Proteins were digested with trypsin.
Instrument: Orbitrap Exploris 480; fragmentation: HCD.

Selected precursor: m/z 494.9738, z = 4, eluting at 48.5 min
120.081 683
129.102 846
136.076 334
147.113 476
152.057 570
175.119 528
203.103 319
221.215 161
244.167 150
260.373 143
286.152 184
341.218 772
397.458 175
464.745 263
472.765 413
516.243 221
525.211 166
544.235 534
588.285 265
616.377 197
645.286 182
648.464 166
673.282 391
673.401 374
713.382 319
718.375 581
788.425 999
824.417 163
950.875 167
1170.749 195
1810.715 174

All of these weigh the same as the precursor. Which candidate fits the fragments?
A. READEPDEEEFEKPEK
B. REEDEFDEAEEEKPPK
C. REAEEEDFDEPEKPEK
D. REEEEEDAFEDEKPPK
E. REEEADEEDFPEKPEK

REEEEEDAFEDEKPPK, listed as D.

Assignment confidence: 0.99
Explained peaks:
120.081,immonium F
129.102,y1-H2O
147.113,y1
244.167,y2
286.152,b2
341.218,y3
516.243,a4
544.235,b4
588.285,y10^2
645.286,a5
673.282,b5
713.382,y6
824.417,y7-H2O